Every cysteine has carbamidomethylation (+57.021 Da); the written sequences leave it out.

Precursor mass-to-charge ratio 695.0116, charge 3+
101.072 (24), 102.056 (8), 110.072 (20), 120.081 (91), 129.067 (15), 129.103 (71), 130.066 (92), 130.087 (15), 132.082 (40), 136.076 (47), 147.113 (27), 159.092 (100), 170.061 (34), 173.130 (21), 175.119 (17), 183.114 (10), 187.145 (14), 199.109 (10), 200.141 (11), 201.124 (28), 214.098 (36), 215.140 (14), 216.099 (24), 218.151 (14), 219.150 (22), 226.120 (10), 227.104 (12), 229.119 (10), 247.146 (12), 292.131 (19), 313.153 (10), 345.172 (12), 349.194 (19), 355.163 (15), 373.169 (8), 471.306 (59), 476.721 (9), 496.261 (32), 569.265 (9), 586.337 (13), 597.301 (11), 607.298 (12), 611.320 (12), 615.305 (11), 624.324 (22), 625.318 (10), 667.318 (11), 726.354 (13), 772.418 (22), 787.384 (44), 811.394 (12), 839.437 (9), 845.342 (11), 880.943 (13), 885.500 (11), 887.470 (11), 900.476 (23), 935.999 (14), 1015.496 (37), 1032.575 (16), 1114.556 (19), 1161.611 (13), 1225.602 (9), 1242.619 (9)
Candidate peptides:
* WWKNPEQVDLYQFMAK 0.99
Bonds covered: 12 of 15 | From protein: Methionine--tRNA ligase, cytoplasmic (MARS1, P56192) | Location: 539-554 | Protein's organism: Homo sapiens
Peak assignments: 101.072 imm. Q, 102.056 imm. E, 120.081 imm. F, 129.103 y1-H2O, 130.087 y1-NH3, 136.076 imm. Y, 147.113 y1, 159.092 imm. W, 199.109 PE-CO internal, 200.141 y2-H2O, 201.124 y2-NH3, 218.151 y2, 227.104 PE internal, 229.119 DL internal, 292.131 YQ internal, 345.172 a2, 349.194 y3, 355.163 PEQ internal, 373.169 b2, 476.721 b7-NH3(2+), 496.261 y4, 597.301 b4-H2O, 607.298 y5-NH3, 615.305 b4, 624.324 y5, 726.354 y12-NH3(2+), 787.384 y6, 900.476 y7, 1015.496 y8, 1114.556 y9, 1225.602 y10-NH3, 1242.619 y10

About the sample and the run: The sample analysed here came from Homo sapiens. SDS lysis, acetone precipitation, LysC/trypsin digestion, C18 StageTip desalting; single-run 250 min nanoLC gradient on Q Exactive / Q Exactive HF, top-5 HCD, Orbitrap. Digestion protease: trypsin. Fragmentation: HCD.